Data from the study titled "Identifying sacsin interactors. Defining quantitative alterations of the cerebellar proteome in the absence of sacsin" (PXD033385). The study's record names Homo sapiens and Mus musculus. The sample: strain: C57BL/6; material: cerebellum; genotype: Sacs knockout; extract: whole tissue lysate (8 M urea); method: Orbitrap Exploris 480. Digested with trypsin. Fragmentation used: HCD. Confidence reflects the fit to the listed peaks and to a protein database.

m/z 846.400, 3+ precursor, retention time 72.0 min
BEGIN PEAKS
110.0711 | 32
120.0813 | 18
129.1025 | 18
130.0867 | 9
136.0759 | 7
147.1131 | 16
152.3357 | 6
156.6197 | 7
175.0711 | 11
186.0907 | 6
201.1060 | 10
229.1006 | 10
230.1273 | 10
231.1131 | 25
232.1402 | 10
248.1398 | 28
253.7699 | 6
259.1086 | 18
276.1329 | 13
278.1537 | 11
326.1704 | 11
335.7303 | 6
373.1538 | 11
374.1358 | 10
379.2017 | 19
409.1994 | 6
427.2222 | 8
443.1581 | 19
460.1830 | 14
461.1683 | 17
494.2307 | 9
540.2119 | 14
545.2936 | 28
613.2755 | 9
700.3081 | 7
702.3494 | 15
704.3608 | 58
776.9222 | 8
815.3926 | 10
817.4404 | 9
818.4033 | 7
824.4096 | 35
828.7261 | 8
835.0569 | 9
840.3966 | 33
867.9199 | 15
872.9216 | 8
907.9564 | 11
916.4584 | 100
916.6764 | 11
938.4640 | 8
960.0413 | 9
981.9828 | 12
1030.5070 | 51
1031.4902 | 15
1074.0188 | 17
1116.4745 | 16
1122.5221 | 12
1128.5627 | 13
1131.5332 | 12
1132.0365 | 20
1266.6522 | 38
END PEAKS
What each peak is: 110.0711 = imm(H) | 120.0813 = imm(F) | 129.1025 = y1-H2O | 130.0867 = y1-NH3 | 147.1131 = y1 | 201.1060 = internal PM-CO | 229.1006 = internal PM | 248.1398 = a2 | 259.1086 = b2-NH3 | 276.1329 = b2 | 278.1537 = y2 | 326.1704 = internal PLD | 373.1538 = b3-H2O | 374.1358 = b3-NH3 | 379.2017 = y3 | 427.2222 = internal PLDT | 460.1830 = b4-H2O | 461.1683 = b4-NH3 | 494.2307 = y4 | 702.3494 = y13++ | 704.3608 = y6 | 815.3926 = y15-H2O++ | 817.4404 = y7 | 824.4096 = y15++ | 840.3966 = prec-H2O+++ | 867.9199 = y16++ | 907.9564 = y17-NH3++ | 916.4584 = y17++ | 981.9828 = y18++ | 1030.5070 = y19++ | 1074.0188 = y20++ | 1116.4745 = b10-H2O | 1122.5221 = y21-H2O++ | 1131.5332 = y21++ | 1132.0365 = y21++ isotope | 1266.6522 = y12
Proposed sequence: QFDSPMPSPFHGGSFTLPLDTMK
Match confidence: secure
Alternative assignments: none close
Modifications: none; Chemical formula: C115H169N27O34S2; Bonds covered: 15 of 22; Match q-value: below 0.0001; Order not shown by the fragments: Q1-F2, P9-F10, G12-T16, P18-L19